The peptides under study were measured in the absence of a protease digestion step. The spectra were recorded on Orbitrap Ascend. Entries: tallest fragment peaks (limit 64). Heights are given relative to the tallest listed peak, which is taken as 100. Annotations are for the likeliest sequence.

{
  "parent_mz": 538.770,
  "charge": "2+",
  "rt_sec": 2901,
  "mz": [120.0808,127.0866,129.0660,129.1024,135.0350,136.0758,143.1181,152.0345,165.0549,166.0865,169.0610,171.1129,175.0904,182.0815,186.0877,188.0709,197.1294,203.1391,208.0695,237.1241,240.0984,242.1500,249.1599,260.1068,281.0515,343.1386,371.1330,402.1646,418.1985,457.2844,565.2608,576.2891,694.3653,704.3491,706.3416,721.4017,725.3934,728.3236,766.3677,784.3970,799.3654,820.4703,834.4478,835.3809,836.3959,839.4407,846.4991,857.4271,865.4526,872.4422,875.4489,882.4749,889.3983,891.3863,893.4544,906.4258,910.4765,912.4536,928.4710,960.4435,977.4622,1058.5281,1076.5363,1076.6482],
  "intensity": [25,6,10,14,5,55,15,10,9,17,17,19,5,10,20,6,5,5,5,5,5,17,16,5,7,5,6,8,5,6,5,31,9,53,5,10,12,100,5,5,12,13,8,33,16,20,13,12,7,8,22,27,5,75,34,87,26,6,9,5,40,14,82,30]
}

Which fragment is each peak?
576.29  y4
704.35  y5
835.38  y6
418.20  y6++
906.43  y7
977.46  y8
171.11  b2
242.15  b3
872.44  b8
889.40  y7-NH3
960.44  y8-NH3
143.12  a2
1076.54  prec

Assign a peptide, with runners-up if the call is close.
VAAMQSRQW
Probability: 99%
Other contenders: n/a

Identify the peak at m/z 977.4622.
The peak at m/z 977.4622 comes from y8, that is, the last 8 residues (AAMQSRQW), charge 1+.

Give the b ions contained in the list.
b2, b3 and b8.

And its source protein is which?
Transmembrane and coiled-coil domain-containing protein 3 (TMCO3, Q6UWJ1), residues 41 to 49.

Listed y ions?
y4, y5, y6, y7 and y8.